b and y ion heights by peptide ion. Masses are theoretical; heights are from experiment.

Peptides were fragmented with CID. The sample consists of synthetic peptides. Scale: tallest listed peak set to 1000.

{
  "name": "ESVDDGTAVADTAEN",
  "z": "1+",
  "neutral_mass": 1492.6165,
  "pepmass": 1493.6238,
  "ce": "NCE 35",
  "mz": [434.1881, 546.2042, 620.2522, 704.2733, 719.3206, 775.3104, 790.3577, 874.3788, 891.4054, 945.4160, 948.4269, 1060.4429, 1063.4539, 1161.4906, 1178.4807, 1232.5277, 1277.5492, 1361.5703],
  "intensity": [16, 20, 149, 27, 226, 164, 163, 427, 53, 199, 286, 504, 90, 317, 399, 493, 126, 1000],
  "ion": ["y4", "b5", "y6", "b7", "y7", "b8", "y8", "b9", "y9", "b10", "y10", "b11", "y11", "b12", "y12", "b13", "y13", "b14"]
}

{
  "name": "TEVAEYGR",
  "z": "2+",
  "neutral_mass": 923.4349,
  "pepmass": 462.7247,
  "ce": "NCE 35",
  "mz": [175.1190, 231.0975, 232.1404, 298.1454, 330.1660, 347.6796, 395.2037, 401.2031, 412.2009, 524.2463, 530.2457, 595.2834, 693.3090, 694.3519, 750.3304, 823.3945],
  "intensity": [18, 613, 79, 1, 233, 44, 135, 79, 5, 197, 53, 636, 23, 1000, 5, 7],
  "ion": ["y1", "b2", "y2", "y5^2", "b3", "y6^2", "y3", "b4", "y7^2", "y4", "b5", "y5", "b6", "y6", "b7", "y7"]
}

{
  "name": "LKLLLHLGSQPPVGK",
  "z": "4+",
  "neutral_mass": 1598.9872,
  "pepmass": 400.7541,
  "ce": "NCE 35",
  "mz": [147.1128, 178.1388, 200.6314, 204.1343, 234.6808, 240.1707, 242.1863, 249.1577, 277.8654, 296.8725, 303.2027, 313.1870, 325.8832, 355.2704, 359.7523, 368.5694, 378.2206, 385.2138, 400.2554, 400.9203, 416.2944, 433.2712, 441.7558, 444.8051, 453.6100, 466.2940, 468.3544, 485.3012, 488.3211, 497.3082, 552.3504, 566.8273, 581.4385, 600.8768, 623.3693, 625.3668, 649.4032, 712.3988, 718.4974, 727.4481, 831.5815, 888.6029, 975.6349, 1019.5632, 1103.6935],
  "intensity": [10, 1, 25, 123, 2, 10, 13, 479, 1, 1, 110, 44, 12, 10, 188, 98, 21, 18, 1, 1, 11, 14, 11, 16, 29, 30, 5, 12, 146, 737, 1000, 6, 2, 22, 1, 2, 3, 1, 2, 1, 1, 1, 1, 2, 1],
  "ion": ["y1", "b3^2", "y4^2", "y2", "b4^2", "b6^3", "b2", "y5^2", "b7^3", "b8^3", "y3", "y6^2", "b9^3", "b3", "b6^2", "b10^3", "y11^3", "y8^2", "y4", "b11^3", "b7^2", "b12^3", "y9^2", "b8^2", "y13^3", "b13^3", "b4", "b14^3", "b9^2", "y5", "b10^2", "y11^2", "b5", "b11^2", "y12^2", "y6", "b12^2", "y7", "b6", "b14^2", "b7", "b8", "b9", "y10", "b10"]
}

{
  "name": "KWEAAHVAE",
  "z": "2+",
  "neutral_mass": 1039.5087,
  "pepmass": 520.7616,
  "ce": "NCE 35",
  "mz": [148.0604, 219.0975, 299.1532, 315.1815, 318.1660, 362.1823, 411.7165, 444.2242, 447.2350, 455.2249, 515.2612, 526.2620, 586.2984, 597.2991, 723.3573, 726.3417, 822.4257, 893.4628, 912.4210],
  "intensity": [14, 113, 7, 22, 43, 484, 610, 33, 1000, 103, 27, 8, 86, 70, 291, 124, 208, 35, 342],
  "ion": ["y1", "y2", "y6^2", "b2", "y3", "b6^2", "b7^2", "b3", "b8^2", "y4", "b4", "y5", "b5", "y6", "b6", "y7", "b7", "b8", "y8"]
}

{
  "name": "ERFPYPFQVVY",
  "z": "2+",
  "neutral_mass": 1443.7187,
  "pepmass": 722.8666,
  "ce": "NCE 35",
  "mz": [281.1496, 286.1510, 347.1714, 380.2180, 395.6978, 433.2194, 469.2320, 508.2766, 530.2722, 533.2612, 582.7955, 632.3297, 655.3450, 658.3453, 693.3355, 752.3978, 790.3882, 915.4611, 937.4567, 1012.5139, 1065.5153, 1159.5823, 1164.5836, 1263.6521, 1315.6833],
  "intensity": [67, 14, 1, 11, 2, 21, 8, 16, 4, 42, 630, 1000, 5, 3, 214, 167, 7, 5, 31, 26, 58, 20, 184, 19, 1],
  "ion": ["y2", "b2", "b5^2", "y3", "b6^2", "b3", "b7^2", "y4", "b4", "b8^2", "b9^2", "b10^2", "y5", "y10^2", "b5", "y6", "b6", "y7", "b7", "y8", "b8", "y9", "b9", "b10", "y10"]
}

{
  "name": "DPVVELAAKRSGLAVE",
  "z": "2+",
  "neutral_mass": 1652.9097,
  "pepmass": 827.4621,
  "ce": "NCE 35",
  "mz": [247.1288, 312.1554, 318.1660, 411.2238, 430.2534, 431.2500, 462.2635, 488.2715, 501.2906, 540.2664, 540.3140, 557.8326, 575.3035, 612.3408, 622.3539, 653.3505, 668.8828, 671.8881, 704.4014, 721.4223, 724.3876, 731.4046, 753.9355, 769.9487, 795.4247, 859.4996, 923.5197, 930.5367, 1001.5738, 1079.6207, 1114.6578, 1166.6528, 1223.6743, 1243.7004, 1336.7583, 1342.7689, 1407.7954, 1441.8373, 1506.8639],
  "intensity": [3, 75, 2, 52, 1, 2, 1, 3, 3, 95, 95, 13, 11, 7, 21, 92, 18, 87, 44, 26, 115, 161, 168, 1000, 112, 128, 5, 186, 204, 62, 118, 17, 12, 121, 9, 49, 5, 6, 1],
  "ion": ["y2", "b3", "y3", "b4", "y8^2", "y4", "b9^2", "y5", "y10^2", "b5", "b10^2", "y11^2", "y6", "b12^2", "y12^2", "b6", "b13^2", "y13^2", "b14^2", "y14^2", "b7", "y7", "b15^2", "y15^2", "b8", "y8", "b9", "y9", "y10", "b10", "y11", "b11", "b12", "y12", "b13", "y13", "b14", "y14", "b15"]
}

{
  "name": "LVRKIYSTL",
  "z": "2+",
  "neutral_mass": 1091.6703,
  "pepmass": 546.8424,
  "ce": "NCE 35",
  "mz": [213.1598, 233.1496, 249.1815, 305.7236, 320.1816, 369.2609, 387.2552, 430.7713, 440.7662, 481.2951, 483.2449, 490.3004, 497.3558, 596.3290, 610.4399, 724.4240, 773.5032, 860.5353, 880.5251, 961.5829, 979.5935],
  "intensity": [56, 175, 25, 24, 66, 109, 110, 88, 99, 652, 58, 1000, 143, 9, 486, 68, 610, 195, 79, 26, 23],
  "ion": ["b2", "y2", "b4^2", "b5^2", "y3", "b3", "b6^2", "b7^2", "y7^2", "b8^2", "y4", "y8^2", "b4", "y5", "b5", "y6", "b6", "b7", "y7", "b8", "y8"]
}

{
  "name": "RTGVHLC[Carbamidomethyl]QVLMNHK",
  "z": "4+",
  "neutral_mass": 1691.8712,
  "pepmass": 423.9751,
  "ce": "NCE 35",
  "mz": [133.4097, 142.5895, 147.1128, 158.0924, 177.0899, 184.4398, 199.6110, 222.1345, 258.1561, 265.1312, 275.4780, 276.1561, 284.1717, 290.4936, 315.1775, 318.1642, 321.6732, 332.6981, 351.1870, 371.2074, 381.5318, 398.2146, 412.7134, 414.2459, 427.2181, 432.5619, 435.2367, 460.2409, 476.7427, 479.2481, 515.2521, 516.2625, 526.2769, 529.2551, 551.3049, 571.7941, 582.8190, 640.3235, 642.3392, 648.3392, 664.3889, 705.3607, 718.3685, 741.4076, 768.8923, 824.4196, 869.4662, 952.4781, 1051.5465],
  "intensity": [2, 10, 28, 4, 3, 3, 19, 4, 10, 41, 16, 46, 22, 7, 14, 41, 116, 39, 27, 28, 56, 149, 265, 79, 4, 12, 8, 9, 809, 22, 80, 67, 1000, 524, 81, 83, 137, 12, 212, 25, 42, 25, 11, 12, 3, 9, 2, 1, 1],
  "ion": ["y3^3", "y2^2", "y1", "b3^2", "y4^3", "b5^3", "y3^2", "b6^3", "b2", "y4^2", "b7^3", "b5^2", "y2", "y7^3", "b3", "b8^3", "y5^2", "b6^2", "b9^3", "y6^2", "y9^3", "y3", "b7^2", "b4", "y10^3", "b11^3", "y7^2", "y11^3", "b8^2", "y12^3", "y8^2", "b13^3", "b9^2", "y4", "b5", "y9^2", "b10^2", "y10^2", "y5", "b11^2", "b6", "b12^2", "y12^2", "y6", "y13^2", "b7", "y7", "b8", "b9"]
}